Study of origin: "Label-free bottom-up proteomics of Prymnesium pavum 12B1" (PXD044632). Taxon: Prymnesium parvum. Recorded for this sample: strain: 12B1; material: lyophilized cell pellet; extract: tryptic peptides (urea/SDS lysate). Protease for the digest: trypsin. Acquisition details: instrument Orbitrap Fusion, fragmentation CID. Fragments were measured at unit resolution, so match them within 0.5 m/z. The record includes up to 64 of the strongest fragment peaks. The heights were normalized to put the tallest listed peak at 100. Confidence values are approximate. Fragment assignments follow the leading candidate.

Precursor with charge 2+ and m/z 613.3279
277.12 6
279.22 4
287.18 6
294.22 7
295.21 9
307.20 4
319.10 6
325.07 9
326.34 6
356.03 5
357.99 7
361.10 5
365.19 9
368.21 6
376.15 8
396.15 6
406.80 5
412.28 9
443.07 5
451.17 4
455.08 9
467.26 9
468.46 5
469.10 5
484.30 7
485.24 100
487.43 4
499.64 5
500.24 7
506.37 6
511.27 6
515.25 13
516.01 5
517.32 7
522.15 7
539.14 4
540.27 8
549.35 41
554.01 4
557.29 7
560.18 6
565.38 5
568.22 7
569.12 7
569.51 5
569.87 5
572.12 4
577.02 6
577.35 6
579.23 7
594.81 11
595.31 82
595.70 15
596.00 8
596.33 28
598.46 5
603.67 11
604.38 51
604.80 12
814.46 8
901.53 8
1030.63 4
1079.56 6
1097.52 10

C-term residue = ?
Lysine, written K.

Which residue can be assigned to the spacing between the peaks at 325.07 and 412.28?
The peaks are 87.21 apart, matching serine (S) with residue mass 87.03.

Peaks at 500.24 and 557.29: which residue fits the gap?
The gap is 57.05, which matches glycine (G), residue mass 57.02.

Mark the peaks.
500.24 y6+, 557.29 y7+ +G, 814.46 y10+ +GAE, 901.53 y11+ +S, 1097.52 y13+ +PV, 549.35 y13++, 325.07 b3+ +KPV, 412.28 b4+ +S, 307.20 b3-H2O+, 604.38 precursor-H2O++

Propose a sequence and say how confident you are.
#1 KPVSGAEGGPGAAK	0.99

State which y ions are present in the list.
y6, y7, y10, y11 and y13.

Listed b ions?
b3 and b4.

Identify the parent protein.
Small nuclear ribonucleoprotein-associated protein (AB1Y20_003602, A0AB34J7A5), residues 98 to 111.

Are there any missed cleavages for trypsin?
There are none.